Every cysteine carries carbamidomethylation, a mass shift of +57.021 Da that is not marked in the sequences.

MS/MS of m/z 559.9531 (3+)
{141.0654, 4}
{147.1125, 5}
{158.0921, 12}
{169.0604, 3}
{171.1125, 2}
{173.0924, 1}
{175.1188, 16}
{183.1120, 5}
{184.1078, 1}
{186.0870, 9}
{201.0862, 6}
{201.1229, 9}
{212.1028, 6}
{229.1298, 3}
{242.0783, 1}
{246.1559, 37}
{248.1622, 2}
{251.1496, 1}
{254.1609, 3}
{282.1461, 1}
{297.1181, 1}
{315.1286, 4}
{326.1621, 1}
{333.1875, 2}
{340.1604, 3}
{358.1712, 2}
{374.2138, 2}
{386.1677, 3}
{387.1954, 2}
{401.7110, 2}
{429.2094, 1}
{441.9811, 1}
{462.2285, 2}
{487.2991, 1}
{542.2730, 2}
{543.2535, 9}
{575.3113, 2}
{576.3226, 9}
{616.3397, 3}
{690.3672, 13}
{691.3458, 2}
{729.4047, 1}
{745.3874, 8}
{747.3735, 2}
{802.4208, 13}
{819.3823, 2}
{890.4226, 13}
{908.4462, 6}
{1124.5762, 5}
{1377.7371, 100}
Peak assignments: y1 +R (175.1188) | y7 (802.4208) | y7²⁺ (401.7110) | y10 +PPQ (1124.5762) | y12 +PR (1377.7371) | b2 +NA (186.0870) | b6²⁺ (326.1621) | y2-H2O (254.1609) | b2-NH3 (169.0604) | a2 (158.0921) | PQPGY internal (543.2535) | PRPPQ internal (576.3226)
Candidate sequences: {"NADPRPPQPGYNVPR": "good"}
Modified residues: none
Calculated mass: 1676.8383 Da
Precursor error: -0.5 ppm
Share of listed intensity explained: 53%
Protein: BTB domain-containing protein (CELE_R10E4.1, Q21899)
Location: 351-365
Organism: Caenorhabditis elegans
Observed mass: 1676.837 Da
Order taken from the database: N1-A2, P4-R5, P7-Q8, P9-P14

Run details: The sample under study is from Caenorhabditis elegans. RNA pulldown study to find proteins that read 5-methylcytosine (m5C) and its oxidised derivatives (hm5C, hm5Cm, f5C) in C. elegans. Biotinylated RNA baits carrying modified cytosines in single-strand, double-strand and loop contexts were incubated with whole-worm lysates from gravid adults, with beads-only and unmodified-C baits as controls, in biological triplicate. The sample: material: whole worm lysate, RNA bait pulldown; time: gravid adult; medium: NGM plates with E. coli HB101. Protease: trypsin. The instrument in this experiment was Q Exactive. Where isotope peaks gave a fragment's charge, it was converted to its singly charged m/z.